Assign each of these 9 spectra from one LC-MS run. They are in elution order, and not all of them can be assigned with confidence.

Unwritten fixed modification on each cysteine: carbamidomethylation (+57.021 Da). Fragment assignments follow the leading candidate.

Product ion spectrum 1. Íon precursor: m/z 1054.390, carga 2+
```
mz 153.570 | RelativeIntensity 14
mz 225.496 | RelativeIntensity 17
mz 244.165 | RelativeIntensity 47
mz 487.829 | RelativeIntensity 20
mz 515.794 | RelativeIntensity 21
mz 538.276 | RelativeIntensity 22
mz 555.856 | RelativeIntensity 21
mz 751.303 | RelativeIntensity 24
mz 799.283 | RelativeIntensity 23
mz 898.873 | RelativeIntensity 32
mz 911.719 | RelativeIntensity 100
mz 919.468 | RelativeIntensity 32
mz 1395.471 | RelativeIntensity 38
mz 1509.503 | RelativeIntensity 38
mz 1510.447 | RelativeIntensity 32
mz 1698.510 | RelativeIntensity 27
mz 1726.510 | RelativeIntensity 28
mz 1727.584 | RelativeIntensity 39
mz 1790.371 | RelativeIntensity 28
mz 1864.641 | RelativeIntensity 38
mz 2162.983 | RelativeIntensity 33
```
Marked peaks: y2 (244.165), y13++ (751.303), b13 (1509.503)
Match: MDDEDDRNNSSDDGCHPK isolated at M+1 (uncertain)

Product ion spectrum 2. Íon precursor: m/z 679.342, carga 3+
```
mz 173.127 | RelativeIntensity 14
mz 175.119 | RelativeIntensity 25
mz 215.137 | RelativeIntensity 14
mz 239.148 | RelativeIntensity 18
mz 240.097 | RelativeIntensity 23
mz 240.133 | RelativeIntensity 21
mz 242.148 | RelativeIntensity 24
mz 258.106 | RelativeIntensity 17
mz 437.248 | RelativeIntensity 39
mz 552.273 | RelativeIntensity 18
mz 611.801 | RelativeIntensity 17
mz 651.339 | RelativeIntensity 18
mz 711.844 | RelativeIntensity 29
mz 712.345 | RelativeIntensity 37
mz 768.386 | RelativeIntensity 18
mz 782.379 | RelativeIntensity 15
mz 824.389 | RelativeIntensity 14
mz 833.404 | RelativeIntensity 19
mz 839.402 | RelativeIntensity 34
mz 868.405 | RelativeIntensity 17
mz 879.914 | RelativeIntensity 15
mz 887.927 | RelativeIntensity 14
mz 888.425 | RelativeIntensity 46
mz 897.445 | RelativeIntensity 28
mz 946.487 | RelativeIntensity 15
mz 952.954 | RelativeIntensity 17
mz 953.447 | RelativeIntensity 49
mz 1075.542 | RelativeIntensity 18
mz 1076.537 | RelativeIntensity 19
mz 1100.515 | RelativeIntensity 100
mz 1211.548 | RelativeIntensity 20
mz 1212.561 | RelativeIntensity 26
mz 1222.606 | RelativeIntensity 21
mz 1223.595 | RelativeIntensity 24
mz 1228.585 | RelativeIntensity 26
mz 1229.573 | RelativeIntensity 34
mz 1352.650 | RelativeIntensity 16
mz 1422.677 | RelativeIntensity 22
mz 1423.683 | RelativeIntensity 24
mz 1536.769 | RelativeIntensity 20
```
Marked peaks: y7 (946.487), y8 (1075.542), y9 (1222.606), y9++ (611.801), y11 (1422.677), y11++ (711.844), y12++ (768.386), b2 (242.148), y13-NH3++ (824.389), y14-H2O++ (887.927), y14-NH3++ (888.425), y11++ isotope (712.345), y8 isotope (1076.537), y11 isotope (1423.683)
Match: IQQEIAEFEEQRKEEK isolated at M+2 (favoured) / IQQ[Deamidated]EIAEFEEQRKEEK isolated at M+1 (outside chance)
The extra dalton could be deamidation or an isotope peak.

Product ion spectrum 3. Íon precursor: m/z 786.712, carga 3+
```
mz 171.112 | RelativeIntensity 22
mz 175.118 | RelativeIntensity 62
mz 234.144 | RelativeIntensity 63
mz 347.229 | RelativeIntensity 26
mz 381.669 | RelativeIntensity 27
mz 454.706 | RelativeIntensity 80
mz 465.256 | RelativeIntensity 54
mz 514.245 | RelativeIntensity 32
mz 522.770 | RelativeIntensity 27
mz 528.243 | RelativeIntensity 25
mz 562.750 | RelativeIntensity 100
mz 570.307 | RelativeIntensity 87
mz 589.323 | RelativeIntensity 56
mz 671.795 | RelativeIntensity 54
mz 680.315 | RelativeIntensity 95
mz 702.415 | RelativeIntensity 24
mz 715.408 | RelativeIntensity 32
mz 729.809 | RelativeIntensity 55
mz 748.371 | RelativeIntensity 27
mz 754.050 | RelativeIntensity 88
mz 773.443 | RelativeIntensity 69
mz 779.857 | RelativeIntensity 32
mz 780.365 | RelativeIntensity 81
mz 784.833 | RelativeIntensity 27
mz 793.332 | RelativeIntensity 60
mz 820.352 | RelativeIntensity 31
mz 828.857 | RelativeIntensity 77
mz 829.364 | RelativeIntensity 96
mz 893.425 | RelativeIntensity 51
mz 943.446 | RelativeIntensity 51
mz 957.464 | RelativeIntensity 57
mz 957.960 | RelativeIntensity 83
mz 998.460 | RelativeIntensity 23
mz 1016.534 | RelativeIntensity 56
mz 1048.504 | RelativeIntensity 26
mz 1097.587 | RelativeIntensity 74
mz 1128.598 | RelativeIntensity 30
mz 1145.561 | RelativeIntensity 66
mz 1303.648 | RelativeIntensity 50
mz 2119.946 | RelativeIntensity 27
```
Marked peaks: y2 (234.144), y3 (347.229), y5 (589.323), y6 (702.415), y7 (773.443), y9 (1016.534), y10 (1145.561), y12 (1303.648), b6 (780.365), b7++ (454.706), b8++ (528.243), b11++ (671.795), b13++ (793.332), b14++ (828.857), b6-H2O++ (381.669), b9-H3PO4++ (522.770), b9-H2O++ (562.750), b12-H3PO4++ (680.315), b13-NH3++ (784.833), b14-H3PO4++ (779.857), b14-NH3++ (820.352), b16-H3PO4++ (893.425), b17-H3PO4++ (957.464), precursor-H3PO4+++ (754.050), b14++ isotope (829.364), b17-H3PO4++ isotope (957.960)
Match: RRS[Phospho]ATQQFSAEDQALNQISK (favoured) / RRSAT[Phospho]QQFSAEDQALNQISK (outside chance)
The site of the modification is ambiguous.

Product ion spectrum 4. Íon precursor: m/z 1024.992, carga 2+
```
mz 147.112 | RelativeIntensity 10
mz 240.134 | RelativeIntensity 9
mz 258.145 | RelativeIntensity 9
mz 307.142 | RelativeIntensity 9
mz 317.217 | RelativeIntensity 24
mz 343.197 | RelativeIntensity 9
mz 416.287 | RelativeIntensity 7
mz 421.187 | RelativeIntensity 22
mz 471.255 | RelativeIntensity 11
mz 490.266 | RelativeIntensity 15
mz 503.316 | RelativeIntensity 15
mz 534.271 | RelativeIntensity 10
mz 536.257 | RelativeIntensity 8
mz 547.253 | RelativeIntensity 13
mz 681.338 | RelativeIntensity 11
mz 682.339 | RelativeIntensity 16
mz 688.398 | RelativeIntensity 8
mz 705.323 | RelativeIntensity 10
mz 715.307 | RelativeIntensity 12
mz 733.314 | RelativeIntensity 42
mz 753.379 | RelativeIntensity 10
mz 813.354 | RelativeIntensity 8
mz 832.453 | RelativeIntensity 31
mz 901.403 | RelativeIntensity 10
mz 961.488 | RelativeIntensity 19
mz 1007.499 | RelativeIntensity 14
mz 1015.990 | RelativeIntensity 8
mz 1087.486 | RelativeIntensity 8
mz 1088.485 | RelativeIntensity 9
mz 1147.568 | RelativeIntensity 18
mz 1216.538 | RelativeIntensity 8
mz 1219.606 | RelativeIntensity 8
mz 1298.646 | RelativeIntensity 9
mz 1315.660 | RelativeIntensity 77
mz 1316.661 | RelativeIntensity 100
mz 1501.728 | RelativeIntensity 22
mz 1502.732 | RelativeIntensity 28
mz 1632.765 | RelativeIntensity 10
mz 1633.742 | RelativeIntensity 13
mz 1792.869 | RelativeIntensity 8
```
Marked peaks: y1 (147.112), y3 (317.217), y4 (416.287), y5 (503.316), y7 (688.398), y9 (832.453), y10 (961.488), y11 (1147.568), y13 (1315.660), y15 (1501.728), y16 (1632.765), b2 (258.145), b5 (547.253), b7 (733.314), b9 (901.403), b10 (1087.486), b11 (1216.538), y13-NH3 (1298.646), b2-H2O (240.134), b7-H2O (715.307), a7 (705.323), b10 isotope (1088.485), y13 isotope (1316.661), y15 isotope (1502.732)
Match: KESAMGEPAWEGSGQSVGLK isolated at M+1 (secure)
Calculated mass: 2046.9681 Da; Explained intensity: 74%; Cleavages seen: 12 of 19; Order not shown by the fragments: K1-E2, S3-A4, G6-E7, P8-A9, G12-S13, G14-Q15, G18-L19

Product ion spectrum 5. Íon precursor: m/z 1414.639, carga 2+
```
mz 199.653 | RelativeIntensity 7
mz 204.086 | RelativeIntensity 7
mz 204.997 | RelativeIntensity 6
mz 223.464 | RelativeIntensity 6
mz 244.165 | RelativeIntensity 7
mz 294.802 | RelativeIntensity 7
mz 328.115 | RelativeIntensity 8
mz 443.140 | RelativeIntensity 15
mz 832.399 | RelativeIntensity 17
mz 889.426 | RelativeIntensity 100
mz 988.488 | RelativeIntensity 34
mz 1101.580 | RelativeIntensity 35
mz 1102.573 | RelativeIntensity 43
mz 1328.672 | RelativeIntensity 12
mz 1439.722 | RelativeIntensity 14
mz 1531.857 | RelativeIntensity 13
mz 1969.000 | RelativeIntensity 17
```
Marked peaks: y2 (244.165), y8 (832.399), y9 (889.426), y10 (988.488), y11 (1101.580), y19 (1969.000), y14-NH3 (1439.722), internal-PDD (328.115), internal-PDDD (443.140)
Match: DSPDDDNTPSN[Deamidated]NVQNIIVGPTDSSTPK (outside chance) / DSPDDDNTPSNN[Deamidated]VQNIIVGPTDSSTPK (outside chance) / DSPDDDNTPSNNVQN[Deamidated]IIVGPTDSSTPK (outside chance)

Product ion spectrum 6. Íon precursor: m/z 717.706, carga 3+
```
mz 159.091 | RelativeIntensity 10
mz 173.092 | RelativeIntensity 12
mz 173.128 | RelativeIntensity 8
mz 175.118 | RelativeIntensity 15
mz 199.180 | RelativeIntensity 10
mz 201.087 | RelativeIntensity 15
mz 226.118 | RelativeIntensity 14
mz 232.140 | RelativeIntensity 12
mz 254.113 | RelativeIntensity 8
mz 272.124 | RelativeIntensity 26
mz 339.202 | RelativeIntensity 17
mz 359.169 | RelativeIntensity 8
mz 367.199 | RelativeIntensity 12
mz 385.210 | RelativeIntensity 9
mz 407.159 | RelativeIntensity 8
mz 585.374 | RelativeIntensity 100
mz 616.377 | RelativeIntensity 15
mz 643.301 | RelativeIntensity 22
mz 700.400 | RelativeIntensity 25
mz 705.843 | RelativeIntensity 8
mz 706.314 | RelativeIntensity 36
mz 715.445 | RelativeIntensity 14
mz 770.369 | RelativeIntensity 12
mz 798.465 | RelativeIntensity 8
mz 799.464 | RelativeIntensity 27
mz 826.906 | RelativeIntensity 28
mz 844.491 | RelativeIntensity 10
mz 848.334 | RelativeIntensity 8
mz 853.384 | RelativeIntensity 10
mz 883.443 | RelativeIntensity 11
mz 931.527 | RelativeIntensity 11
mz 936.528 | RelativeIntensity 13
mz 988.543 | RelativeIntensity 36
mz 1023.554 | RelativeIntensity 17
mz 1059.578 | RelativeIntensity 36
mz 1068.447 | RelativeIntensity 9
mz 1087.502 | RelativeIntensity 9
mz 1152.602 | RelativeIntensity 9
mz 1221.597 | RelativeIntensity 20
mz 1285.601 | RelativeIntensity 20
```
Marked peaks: y1 (175.118), y5 (585.374), y6 (700.400), y7 (799.464), y8 (936.528), y9 (1023.554), y10 (1152.602), y12++ (705.843), y13++ (770.369), y14++ (826.906), y15++ (883.443), b2 (201.087), b3 (272.124), b4 (385.210), b3-H2O (254.113), b4-H2O (367.199), a2 (173.092)
Match: EAALIIEEEESHVDPTLVR isolated at M+1 (secure)
Calculated mass: 2149.0903 Da; Explained intensity: 50%; Cleavages seen: 13 of 18; Order not shown by the fragments: E1-A2, P15-V18

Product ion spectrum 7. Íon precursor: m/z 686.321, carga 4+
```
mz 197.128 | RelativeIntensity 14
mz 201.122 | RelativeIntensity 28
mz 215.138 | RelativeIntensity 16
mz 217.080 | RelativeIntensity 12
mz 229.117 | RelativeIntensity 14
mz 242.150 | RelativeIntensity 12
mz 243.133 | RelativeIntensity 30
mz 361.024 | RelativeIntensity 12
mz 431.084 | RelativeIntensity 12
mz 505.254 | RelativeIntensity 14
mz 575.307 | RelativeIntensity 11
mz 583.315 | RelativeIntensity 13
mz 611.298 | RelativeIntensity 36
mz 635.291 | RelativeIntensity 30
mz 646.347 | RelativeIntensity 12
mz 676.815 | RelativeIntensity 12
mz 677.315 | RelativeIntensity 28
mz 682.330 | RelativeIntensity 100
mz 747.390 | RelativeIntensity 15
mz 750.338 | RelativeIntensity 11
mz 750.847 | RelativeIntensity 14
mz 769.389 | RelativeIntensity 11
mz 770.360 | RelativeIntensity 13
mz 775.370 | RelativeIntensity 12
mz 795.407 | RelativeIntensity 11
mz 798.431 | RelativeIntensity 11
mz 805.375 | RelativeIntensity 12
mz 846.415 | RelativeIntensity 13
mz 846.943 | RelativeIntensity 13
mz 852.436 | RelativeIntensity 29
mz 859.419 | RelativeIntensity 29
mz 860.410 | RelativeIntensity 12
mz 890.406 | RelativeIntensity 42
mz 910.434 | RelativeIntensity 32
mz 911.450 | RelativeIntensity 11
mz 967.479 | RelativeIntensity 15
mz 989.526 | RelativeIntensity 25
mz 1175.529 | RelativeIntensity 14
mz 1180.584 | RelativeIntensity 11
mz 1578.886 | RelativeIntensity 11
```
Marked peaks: y4 (611.298), y5 (682.330), y6 (795.407), y7 (852.436), y8 (967.479), b9++ (505.254), b11++ (635.291), b13++ (750.338), b12-H2O++ (676.815), b12-NH3++ (677.315), b14-H2O++ (805.375), internal-GIA (242.150)
Match: VLREDTASHMETEQFDGIACYLR isolated at M+1 (favoured) / VLREDTASHMETEQ[Deamidated]FDGIACYLR (outside chance)
The extra dalton could be deamidation or an isotope peak.

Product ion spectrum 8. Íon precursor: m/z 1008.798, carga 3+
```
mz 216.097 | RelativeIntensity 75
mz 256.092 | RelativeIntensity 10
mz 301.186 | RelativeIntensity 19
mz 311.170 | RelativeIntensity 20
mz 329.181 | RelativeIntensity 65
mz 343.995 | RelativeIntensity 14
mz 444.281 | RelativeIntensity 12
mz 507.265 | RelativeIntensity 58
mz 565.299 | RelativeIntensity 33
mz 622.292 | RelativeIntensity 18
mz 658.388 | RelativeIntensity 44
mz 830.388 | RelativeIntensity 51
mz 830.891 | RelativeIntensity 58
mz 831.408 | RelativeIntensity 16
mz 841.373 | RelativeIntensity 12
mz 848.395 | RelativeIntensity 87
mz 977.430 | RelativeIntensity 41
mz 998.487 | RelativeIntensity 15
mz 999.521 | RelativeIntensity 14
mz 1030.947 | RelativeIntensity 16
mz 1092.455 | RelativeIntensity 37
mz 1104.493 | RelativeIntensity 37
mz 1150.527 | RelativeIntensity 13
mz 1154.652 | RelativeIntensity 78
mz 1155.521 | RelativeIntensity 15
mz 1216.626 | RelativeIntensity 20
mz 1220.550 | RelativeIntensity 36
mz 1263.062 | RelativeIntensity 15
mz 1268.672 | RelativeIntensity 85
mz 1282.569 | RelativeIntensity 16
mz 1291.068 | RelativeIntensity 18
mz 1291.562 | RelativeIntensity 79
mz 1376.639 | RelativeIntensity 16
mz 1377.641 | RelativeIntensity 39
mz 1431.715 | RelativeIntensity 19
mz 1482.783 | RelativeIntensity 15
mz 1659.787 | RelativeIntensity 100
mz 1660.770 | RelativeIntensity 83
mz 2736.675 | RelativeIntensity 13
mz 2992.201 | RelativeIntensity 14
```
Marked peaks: y4 (507.265), y5 (622.292), y7 (848.395), y8 (977.430), y9 (1092.455), y10 (1220.550), y12 (1376.639), y14++ (830.388), y18++ (1030.947), y23++ (1291.562), b2 (216.097), b3 (329.181), b3-H2O (311.170), a3 (301.186), y14++ isotope (830.891), y12 isotope (1377.641)
Match: NTLIGTDTFGN[Deamidated]NDPWGVKDEPEDFQGR isolated at M+1 (uncertain) / NTLIGTDTFGNN[Deamidated]DPWGVKDEPEDFQGR isolated at M+1 (uncertain)

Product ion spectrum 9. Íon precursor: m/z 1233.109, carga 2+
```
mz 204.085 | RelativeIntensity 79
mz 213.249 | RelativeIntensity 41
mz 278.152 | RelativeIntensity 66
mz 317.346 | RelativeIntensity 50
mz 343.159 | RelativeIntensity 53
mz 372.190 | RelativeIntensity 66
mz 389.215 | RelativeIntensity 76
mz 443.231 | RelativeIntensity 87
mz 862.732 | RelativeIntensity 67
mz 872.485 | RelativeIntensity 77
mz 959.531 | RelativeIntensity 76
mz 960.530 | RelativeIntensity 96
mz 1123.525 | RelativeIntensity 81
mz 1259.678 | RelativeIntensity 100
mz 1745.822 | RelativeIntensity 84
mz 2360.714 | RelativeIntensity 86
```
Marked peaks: y2 (278.152), y8 (872.485), y9 (959.531), y17 (1745.822), b3 (389.215), b3-NH3 (372.190), b4-NH3 (443.231)
Match: QLFALM[Oxidation]GN[Deamidated]ADEGELSPELAAIMK (outside chance) / QLFALM[Oxidation]GNADEGELSPELAAIMK isolated at M+1 (outside chance)
The extra dalton could be deamidation or an isotope peak.

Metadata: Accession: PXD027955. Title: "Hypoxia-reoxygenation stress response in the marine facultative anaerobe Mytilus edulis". Organism of origin: Mytilus edulis. The study tests how isolated mitochondria of the blue mussel respond to acute hypoxia-reoxygenation stress (10 min anoxia then 15 min reoxygenation) compared with normoxic controls. Enriched mitochondrial phosphoproteins were analysed by label-free LC-MS/MS in five biological replicates per condition. Sample details: material: digestive gland mitochondria; extract: phosphoprotein enrichment; treatment: hypoxia-reoxygenation (10 min anoxia, 15 min reoxygenation). Digested with trypsin. MS instrument: Q Exactive.